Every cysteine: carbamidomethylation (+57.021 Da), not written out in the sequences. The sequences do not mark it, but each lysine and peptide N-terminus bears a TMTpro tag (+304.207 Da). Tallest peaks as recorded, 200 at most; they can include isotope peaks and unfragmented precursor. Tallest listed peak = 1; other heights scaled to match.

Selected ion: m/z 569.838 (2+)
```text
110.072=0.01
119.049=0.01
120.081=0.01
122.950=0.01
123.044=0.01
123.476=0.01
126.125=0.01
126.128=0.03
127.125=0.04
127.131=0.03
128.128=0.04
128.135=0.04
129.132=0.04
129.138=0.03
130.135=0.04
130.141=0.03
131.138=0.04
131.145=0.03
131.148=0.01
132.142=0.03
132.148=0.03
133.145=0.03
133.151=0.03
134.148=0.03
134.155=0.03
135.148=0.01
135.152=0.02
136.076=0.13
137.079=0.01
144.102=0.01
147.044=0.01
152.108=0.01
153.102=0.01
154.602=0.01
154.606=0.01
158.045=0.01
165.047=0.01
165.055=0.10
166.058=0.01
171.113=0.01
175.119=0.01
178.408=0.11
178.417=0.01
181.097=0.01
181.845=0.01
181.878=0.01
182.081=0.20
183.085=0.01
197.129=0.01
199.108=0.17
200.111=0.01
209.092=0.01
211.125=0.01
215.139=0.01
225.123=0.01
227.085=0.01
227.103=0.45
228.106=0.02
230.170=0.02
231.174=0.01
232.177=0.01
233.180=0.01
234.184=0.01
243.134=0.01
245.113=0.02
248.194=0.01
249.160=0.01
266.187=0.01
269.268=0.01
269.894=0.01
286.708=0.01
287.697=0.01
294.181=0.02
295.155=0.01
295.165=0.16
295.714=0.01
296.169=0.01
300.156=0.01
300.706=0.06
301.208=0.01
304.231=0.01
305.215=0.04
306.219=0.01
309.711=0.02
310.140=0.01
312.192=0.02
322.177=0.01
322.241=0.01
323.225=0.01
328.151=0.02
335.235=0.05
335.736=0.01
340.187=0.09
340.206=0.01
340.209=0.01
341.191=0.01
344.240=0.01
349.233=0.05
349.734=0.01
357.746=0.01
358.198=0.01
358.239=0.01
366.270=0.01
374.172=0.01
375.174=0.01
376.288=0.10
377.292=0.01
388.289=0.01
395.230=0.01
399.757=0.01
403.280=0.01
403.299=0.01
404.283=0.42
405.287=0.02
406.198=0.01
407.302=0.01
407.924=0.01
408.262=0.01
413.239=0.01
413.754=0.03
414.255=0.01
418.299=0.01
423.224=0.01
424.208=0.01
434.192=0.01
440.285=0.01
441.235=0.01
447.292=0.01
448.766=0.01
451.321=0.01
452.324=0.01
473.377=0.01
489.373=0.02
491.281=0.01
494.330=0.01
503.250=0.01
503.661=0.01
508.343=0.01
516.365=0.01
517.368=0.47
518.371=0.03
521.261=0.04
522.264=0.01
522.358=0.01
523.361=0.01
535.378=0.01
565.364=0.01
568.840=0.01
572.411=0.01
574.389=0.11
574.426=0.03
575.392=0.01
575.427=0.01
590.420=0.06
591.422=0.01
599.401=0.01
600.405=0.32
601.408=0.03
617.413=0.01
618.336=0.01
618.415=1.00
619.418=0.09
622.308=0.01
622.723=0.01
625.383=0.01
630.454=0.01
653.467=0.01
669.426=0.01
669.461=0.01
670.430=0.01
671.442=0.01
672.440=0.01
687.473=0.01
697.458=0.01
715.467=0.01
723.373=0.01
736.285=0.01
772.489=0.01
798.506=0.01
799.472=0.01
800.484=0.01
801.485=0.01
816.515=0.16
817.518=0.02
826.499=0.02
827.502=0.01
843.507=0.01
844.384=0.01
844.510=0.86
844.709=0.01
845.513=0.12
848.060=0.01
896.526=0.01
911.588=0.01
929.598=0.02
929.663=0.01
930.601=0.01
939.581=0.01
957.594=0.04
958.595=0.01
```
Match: VLTPELY
P(correct): 99%
Chemical formula: C48[13C]7H88N8[15N]2O15 | Bond coverage: 6 of 6 | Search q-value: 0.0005 | Protein match: Creatine kinase B-type (CKB, P12277) | Organism: Homo sapiens
Peak annotations:
- b3, 618.415
- b5, 844.510
- b2, 517.368
- int. PE, 227.103
- b1, 404.283
- b3-18, 600.405
- y1, 182.081
- int. TP, 199.108
- a5, 816.515
- y2, 295.165
- Y immonium, 136.076
- b5 M+1, 845.513
- a1, 376.288
- int. PEL, 340.187
- b3 M+1, 619.418
- a3, 590.420
- cleaved tag, 305.215
- tag reporter, 129.132
- tag reporter, 128.135
- y4, 521.261
- tag reporter, 127.125
- tag reporter, 131.138
- b6, 957.594
- tag reporter, 128.128
- tag reporter, 130.135
- tag reporter, 127.131
- tag reporter, 132.142
- tag reporter, 126.128
- tag reporter, 130.141
- tag reporter, 132.148
- tag reporter, 133.151
- b2 M+1, 518.371
- tag reporter, 129.138
- tag reporter, 131.145
- b3-18 M+1, 601.408
- tag reporter, 134.148
- tag reporter, 134.155
- tag reporter, 133.145
- b5-18, 826.499
- tag reporter, 135.152
- a5 M+1, 817.518
- int. TPE, 328.151
- a6, 929.598
- int. PE M+1, 228.106
- b1 M+1, 405.287
- int. LTP-18, 294.181
- a2, 489.373
- int. LTP, 312.192
- y4-18, 503.250
- int. LT, 215.139
- b4-18, 697.458
- y2 M+1, 296.169
- b4, 715.467
- int. LT-18, 197.129
- int. TP M+1, 200.111
- int. EL, 243.134
- a1 M+1, 377.292
- y1 M+1, 183.085
- int. PEL-18, 322.177
- a3 M+1, 591.422
- int. TPE-18, 310.140
- b6 M+1, 958.595
- int. PEL M+1, 341.191
- int. TP-18, 181.097
- int. LTPE, 441.235
- y4 M+1, 522.264
- int. TP-28, 171.113
- y3-18, 406.198
- Y immonium M+1, 137.079
- y5, 622.308
- int. EL-18, 225.123
- a6 M+1, 930.601
- a4, 687.473
- tag reporter, 126.125
- b5-18 M+1, 827.502
- int. PE-18, 209.092
- y3, 424.208
- cleaved tag M+1, 306.219
- b6-18, 939.581
- tag reporter, 131.148
- tag reporter, 135.148

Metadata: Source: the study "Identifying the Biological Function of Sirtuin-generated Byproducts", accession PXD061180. This one is from Homo sapiens. Recorded for this sample: strain: HCT116; material: cell lysate; extract: soluble fraction after 48-58 °C heat gradient; multiplexed treatments: water control, O-acetyl-ADP-ribose, ADP-ribose, nicotinamide, NAD, AMP (1 mM each). enzyme=trypsin. Data were collected with HCD fragmentation on Orbitrap Fusion Lumos.